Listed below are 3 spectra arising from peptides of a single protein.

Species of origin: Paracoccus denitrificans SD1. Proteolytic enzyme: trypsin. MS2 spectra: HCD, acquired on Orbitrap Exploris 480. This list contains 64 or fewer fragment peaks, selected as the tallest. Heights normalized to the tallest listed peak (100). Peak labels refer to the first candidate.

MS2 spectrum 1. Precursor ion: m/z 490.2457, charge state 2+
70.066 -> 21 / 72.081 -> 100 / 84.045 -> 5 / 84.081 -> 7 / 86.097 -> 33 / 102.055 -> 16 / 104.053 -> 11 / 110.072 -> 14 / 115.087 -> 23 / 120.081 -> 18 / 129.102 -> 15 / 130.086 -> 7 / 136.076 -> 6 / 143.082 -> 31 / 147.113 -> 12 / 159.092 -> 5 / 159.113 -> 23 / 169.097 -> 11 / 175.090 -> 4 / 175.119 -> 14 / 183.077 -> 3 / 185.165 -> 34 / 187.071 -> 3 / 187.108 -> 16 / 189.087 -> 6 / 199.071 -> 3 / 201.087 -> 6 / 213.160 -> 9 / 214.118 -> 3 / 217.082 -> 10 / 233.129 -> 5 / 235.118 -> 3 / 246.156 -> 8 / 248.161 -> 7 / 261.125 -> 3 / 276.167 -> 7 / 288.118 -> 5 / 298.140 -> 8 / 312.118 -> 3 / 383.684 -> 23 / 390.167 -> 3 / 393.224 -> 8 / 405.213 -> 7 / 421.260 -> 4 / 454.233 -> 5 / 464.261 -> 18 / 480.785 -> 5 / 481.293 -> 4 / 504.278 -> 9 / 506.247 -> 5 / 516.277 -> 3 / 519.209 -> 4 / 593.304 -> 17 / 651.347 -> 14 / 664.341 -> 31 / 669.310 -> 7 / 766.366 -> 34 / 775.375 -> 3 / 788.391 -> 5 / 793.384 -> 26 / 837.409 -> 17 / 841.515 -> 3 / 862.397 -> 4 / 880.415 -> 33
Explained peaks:
* 175.119 = y1
* 246.156 = y2
* 393.224 = y3
* 464.261 = y4
* 593.304 = y5
* 664.341 = y6
* 793.384 = y7
* 880.415 = y8
* 187.108 = b2
* 775.375 = y7-H2O
* 862.397 = y8-H2O
* 169.097 = b2-H2O
* 298.140 = b3-H2O
* 159.113 = a2
* 183.077 = internal-EA-H2O
* 189.087 = internal-SE-CO
* 199.071 = internal-SE-H2O
* 201.087 = internal-EA
* 217.082 = internal-SE
* 288.118 = internal-SEA
* 72.081 = imm V
* 84.045 = imm E-H2O
* 102.055 = imm E
* 120.081 = imm F
Peptide matches:
1. VSEAEAFAR (confidence 0.99)

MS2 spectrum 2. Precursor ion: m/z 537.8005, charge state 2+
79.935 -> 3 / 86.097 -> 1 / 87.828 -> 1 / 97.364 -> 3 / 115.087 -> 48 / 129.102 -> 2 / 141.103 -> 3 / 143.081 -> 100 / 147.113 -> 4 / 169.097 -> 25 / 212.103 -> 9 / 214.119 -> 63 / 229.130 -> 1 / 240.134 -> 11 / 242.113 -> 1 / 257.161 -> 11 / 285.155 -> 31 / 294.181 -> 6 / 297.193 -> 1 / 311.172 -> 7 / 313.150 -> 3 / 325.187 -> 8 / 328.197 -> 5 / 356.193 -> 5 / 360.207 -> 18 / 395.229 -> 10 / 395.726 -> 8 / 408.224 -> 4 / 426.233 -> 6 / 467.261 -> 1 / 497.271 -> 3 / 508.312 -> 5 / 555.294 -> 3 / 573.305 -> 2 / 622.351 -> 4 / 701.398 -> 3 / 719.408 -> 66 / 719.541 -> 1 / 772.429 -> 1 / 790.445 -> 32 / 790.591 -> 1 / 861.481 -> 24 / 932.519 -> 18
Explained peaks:
* 147.113 = y1
* 294.181 = y2
* 395.229 = y3
* 508.312 = y4
* 622.351 = y5
* 719.408 = y6
* 360.207 = y6++
* 790.445 = y7
* 395.726 = y7++
* 861.481 = y8
* 932.519 = y9
* 143.081 = b2
* 214.119 = b3
* 285.155 = b4
* 356.193 = b5
* 129.102 = y1-H2O
* 701.398 = y6-H2O
* 772.429 = y7-H2O
* 115.087 = a2
* 257.161 = a4
* 328.197 = a5
* 141.103 = internal-AP-CO
* 169.097 = internal-AP
* 212.103 = internal-PN
* 240.134 = internal-AAP
* 311.172 = internal-AAAP
* 325.187 = internal-PNL
* 426.233 = internal-PNLT
* 573.305 = internal-PNLTF
* 86.097 = imm L/I
Peptide matches:
1. AAAAAPNLTFK (confidence 0.99)

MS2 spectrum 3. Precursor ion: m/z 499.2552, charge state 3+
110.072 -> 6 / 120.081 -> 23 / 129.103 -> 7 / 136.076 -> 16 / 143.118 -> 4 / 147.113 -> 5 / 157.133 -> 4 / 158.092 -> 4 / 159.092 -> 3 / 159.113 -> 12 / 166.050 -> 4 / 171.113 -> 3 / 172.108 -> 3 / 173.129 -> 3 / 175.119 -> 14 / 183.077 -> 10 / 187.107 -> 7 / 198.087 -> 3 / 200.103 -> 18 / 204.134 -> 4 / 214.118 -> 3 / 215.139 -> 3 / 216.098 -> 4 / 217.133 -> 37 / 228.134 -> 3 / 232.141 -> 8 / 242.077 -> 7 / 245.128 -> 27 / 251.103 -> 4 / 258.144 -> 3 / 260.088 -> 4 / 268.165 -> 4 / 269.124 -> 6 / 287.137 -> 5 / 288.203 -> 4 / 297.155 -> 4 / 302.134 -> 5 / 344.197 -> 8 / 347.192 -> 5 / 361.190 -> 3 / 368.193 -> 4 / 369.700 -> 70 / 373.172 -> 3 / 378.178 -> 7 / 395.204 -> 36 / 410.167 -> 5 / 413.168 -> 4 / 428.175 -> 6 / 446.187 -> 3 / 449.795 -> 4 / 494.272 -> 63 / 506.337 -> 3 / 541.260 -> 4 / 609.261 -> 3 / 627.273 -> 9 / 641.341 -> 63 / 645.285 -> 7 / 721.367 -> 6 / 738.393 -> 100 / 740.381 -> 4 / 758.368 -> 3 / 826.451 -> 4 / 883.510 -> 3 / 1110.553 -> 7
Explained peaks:
* 175.119 = y1
* 232.141 = y2
* 395.204 = y3
* 494.272 = y4
* 641.341 = y5
* 738.393 = y6
* 369.700 = y6++
* 1110.553 = y10
* 200.103 = b2
* 287.137 = b3
* 645.285 = b7
* 758.368 = b8
* 158.092 = y1-NH3
* 378.178 = y3-NH3
* 721.367 = y6-NH3
* 361.190 = y6-NH3++
* 183.077 = b2-NH3
* 269.124 = b3-H2O
* 368.193 = b4-H2O
* 627.273 = b7-H2O
* 172.108 = a2
* 143.118 = internal-GL-CO
* 159.113 = internal-SV-CO
* 171.113 = internal-GL
* 187.107 = internal-SV
* 198.087 = internal-QS-H2O
* 216.098 = internal-QS
* 217.133 = internal-PF-CO
* 242.077 = internal-DSG-H2O
* 245.128 = internal-PF
* 258.144 = internal-SGL
* 260.088 = internal-DSG
* 268.165 = internal-GLP
* 302.134 = internal-SVD
* 344.197 = internal-PFV
* 373.172 = internal-DSGL
* 120.081 = imm F
* 136.076 = imm Y
Peptide matches:
1. AQSVDSGLPFVYGR (confidence 0.99)

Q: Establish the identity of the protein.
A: 3-hydroxy-D-aspartate aldolase (bhcC, A1B8Z1).

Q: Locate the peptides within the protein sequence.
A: VSEAEAFAR (87-95), AAAAAPNLTFK (177-187), AQSVDSGLPFVYGR (308-321).

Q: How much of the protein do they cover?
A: 34 of its 387 residues (9%).